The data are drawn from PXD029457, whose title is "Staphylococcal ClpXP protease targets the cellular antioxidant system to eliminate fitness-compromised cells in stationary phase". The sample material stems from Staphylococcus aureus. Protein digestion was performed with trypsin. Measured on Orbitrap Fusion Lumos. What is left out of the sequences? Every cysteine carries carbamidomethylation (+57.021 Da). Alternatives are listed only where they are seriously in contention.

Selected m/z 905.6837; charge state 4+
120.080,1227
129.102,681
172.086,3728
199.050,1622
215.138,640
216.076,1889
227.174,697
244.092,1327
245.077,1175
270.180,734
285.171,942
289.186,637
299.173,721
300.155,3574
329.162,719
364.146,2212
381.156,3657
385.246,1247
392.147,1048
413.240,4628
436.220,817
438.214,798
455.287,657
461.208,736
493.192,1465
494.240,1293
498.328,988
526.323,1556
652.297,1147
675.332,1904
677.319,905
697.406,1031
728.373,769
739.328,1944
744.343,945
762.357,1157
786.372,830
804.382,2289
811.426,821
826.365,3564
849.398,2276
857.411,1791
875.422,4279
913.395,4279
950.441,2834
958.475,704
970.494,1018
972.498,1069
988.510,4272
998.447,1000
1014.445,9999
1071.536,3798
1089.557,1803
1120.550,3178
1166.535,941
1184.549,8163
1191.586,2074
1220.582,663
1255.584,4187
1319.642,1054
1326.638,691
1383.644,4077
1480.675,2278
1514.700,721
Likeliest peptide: LM[Oxidation]EATLEAITFDELVGIQDMGAAGLTSSSSEM[Oxidation]AAK - 99%
Elemental formula: C152H251N37O58S3
Error: +1.8 ppm
Share of listed intensity explained: 69%
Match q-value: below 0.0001
Measured neutral mass: 3618.706 Da
Residues whose order the peaks leave open: L1-A4, T5-L6, F11-E13, L14-D19, G24-L25, S30-E31, A33-K35
Matched peaks: 120.080 = immonium F, 129.102 = y1-18, 215.138 = internal-TL, 244.092 = internal-QD, 245.077 = internal-DE, 270.180 = internal-LVG, 289.186 = y3, 299.173 = internal-GIQ, 392.147 = internal-FDE, 436.220 = y4, 461.208 = b4, 493.192 = internal-TFDE, 652.297 = y6, 675.332 = b6, 739.328 = y7, 786.372 = b7-18, 804.382 = b7, 811.426 = b8-64, 826.365 = y8, 849.398 = y9-64, 857.411 = b8-18, 875.422 = b8, 913.395 = y9, 950.441 = y10-64, 970.494 = b9-18, 988.510 = b9, 1014.445 = y10, 1071.536 = b10-18, 1089.557 = b10, 1120.550 = y12-64, 1166.535 = y12-18, 1184.549 = y12, 1191.586 = y13-64, 1255.584 = y13, 1319.642 = y15-64, 1326.638 = y14, 1383.644 = y15, 1480.675 = b13, 1514.700 = y16